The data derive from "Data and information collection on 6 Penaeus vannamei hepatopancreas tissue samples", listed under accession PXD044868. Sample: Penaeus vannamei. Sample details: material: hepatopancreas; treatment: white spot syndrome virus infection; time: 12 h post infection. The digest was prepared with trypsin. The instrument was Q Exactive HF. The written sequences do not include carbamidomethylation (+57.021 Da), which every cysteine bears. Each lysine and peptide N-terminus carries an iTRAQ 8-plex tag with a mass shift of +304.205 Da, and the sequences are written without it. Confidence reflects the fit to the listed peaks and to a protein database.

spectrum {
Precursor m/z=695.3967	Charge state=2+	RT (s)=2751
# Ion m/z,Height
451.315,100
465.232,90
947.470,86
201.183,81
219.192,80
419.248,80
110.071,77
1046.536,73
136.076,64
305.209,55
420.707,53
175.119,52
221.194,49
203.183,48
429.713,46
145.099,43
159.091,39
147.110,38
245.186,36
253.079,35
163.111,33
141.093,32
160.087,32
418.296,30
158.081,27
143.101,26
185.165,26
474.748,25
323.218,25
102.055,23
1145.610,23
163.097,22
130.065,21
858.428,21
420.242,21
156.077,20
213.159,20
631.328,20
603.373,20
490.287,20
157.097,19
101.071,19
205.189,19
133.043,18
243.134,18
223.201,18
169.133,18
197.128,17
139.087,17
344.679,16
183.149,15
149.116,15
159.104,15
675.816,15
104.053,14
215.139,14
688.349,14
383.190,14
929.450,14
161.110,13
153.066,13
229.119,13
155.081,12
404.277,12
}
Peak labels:
m/z 245.186: y2
m/z 419.248: b1
m/z 631.328: b3
m/z 688.349: b4
m/z 947.470: b7
m/z 1046.536: b8
m/z 1145.610: b9
m/z 858.428: b6-H2O
m/z 929.450: b7-H2O
m/z 305.209: cleaved tag
What it could be:
  NPDGSTAVVIL, very strong
Mods: only the fixed ones; Intensity explained: 20%; Bond coverage: 6 of 10; Specificity: one end was not made by the enzyme